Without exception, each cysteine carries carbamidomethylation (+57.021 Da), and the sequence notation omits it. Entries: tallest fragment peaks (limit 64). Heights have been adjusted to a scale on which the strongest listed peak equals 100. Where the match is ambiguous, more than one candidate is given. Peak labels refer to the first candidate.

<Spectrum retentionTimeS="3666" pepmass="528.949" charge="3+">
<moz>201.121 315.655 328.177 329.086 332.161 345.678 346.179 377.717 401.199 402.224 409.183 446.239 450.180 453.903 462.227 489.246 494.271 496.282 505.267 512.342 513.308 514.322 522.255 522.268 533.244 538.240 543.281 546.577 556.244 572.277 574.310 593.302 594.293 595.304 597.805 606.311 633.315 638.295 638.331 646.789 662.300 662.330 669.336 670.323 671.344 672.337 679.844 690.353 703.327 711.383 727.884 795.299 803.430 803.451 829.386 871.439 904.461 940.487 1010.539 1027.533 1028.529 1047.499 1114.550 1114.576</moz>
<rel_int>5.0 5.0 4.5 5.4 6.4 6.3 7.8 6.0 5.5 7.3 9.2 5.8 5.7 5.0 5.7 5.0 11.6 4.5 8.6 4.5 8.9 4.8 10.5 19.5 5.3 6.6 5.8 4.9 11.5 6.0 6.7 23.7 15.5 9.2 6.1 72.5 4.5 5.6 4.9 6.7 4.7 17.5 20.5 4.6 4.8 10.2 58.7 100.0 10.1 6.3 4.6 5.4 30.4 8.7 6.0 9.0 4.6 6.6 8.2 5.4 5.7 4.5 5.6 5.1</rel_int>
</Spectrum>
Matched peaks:
ion	m/z
int. FPS	332.16
y6++	345.68
y7++	402.22
int. PSSH	409.18
y4-NH3	489.25
y9-H2O++	505.27
int. PSSHL	522.27
y5	593.30
y11-NH3++	597.81
y11++	606.31
y12-NH3++	671.34
y6-H2O	672.34
y12++	679.84
y6	690.35
y13-NH3++	727.88
y7	803.45
y8	940.49
y9	1027.53
y9 M+1	1028.53
y10	1114.58
Sequence: LLFPSSHLPSFPSR
ID confidence: 99%
Mods: none
Chemical formula: C75H113N19O19
Calculated mass: 1583.8460 Da
Matched intensity: 53%
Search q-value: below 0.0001
From protein: Phosphatidylinositol 4-phosphate 3-kinase C2 domain-containing subunit beta (PIK3C2B, O00750)
Residues: 1418-1431
Neutral mass: 1583.825 Da
Residues whose order the peaks leave open: S10-R14

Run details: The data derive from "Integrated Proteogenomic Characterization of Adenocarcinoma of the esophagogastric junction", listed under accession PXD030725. Origin (species): Homo sapiens. Sample details: material: esophagogastric junction tissue. Digest: trypsin. Tandem mass spectra were obtained on autoflex.